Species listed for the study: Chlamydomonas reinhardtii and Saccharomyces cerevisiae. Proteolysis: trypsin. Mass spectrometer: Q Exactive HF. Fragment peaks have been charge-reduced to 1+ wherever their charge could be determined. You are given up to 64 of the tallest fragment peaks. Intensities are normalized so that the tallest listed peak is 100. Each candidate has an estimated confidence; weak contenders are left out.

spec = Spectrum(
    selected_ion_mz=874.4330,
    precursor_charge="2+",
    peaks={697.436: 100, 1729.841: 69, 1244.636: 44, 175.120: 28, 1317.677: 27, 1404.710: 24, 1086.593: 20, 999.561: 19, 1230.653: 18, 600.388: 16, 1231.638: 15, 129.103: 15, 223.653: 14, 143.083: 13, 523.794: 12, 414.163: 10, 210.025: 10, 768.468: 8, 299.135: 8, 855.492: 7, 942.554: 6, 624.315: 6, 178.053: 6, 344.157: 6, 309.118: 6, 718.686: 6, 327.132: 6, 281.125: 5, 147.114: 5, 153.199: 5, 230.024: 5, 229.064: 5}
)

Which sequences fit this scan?
* QGSASSGSSGSSAPPSIKR, 0.99

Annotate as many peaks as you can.
175.120 y1; 327.132 b4-NH3; 344.157 b4; 414.163 b5-NH3; 600.388 y5; 697.436 y6; 768.468 y7; 855.492 y8; 942.554 y9; 999.561 y10; 1086.593 y11; 1230.653 y13; 1317.677 y14; 1404.710 y15

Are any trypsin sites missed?
Uncut after K18; total 1.